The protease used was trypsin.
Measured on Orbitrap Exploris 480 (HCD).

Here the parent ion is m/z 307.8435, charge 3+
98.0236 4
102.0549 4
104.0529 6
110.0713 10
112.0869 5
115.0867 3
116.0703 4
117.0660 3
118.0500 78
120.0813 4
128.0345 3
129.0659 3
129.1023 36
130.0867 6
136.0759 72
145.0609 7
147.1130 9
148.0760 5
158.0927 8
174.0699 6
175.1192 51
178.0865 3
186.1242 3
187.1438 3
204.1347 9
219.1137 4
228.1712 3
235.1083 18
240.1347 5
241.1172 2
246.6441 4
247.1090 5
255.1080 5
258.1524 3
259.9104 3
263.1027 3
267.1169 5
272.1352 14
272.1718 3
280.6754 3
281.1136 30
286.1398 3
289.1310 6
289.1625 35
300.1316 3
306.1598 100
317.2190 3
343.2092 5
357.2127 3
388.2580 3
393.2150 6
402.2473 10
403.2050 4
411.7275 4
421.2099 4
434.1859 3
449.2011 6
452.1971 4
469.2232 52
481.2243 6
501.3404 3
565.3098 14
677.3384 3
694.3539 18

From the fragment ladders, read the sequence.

From precursor m/z 307.8435 and charge 3+, the neutral mass comes to 920.509 Da.

In the y series, reading runs from the C-terminus and begins at water plus a proton (19.018):
y1 175.1192: +156.1014 = R
y2 289.1625: +114.0433 = N
y3 402.2473: +113.0848 = L/I
y4 565.3098: +163.0625 = Y
y5 694.3539: +129.0441 = E
What is left from the last y ion to MH+: 227.16 = possibly K + V (order not shown)

b ions in order from the N-terminus, measured from a proton (1.007):
b2 228.1712: +227.1639 = possibly K + V (order not shown)
b3 357.2127: +129.0415 = E

Sequence with mass gaps: {227.1639}EYLNR. Each L may be isoleucine.

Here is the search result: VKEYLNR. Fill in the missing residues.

227.1639 Da is VK, whose residues add up to 227.163.
Total: 920.508 Da calculated, 920.509 Da from the precursor.

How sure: 99%
Peak assignments: 102.0549 [Imm-E]; 112.0869 [Imm-R-NH3]; 136.0759 [Imm-Y]; 158.0927 [y1-NH3]; 175.1192 [y1]; 228.1712 [b2]; 272.1352 [y2-NH3]; 289.1625 [y2]; 357.2127 [b3]; 402.2473 [y3]; 411.7275 [y6++]; 421.2099 [int(KEY)]; 565.3098 [y4]; 694.3539 [y5]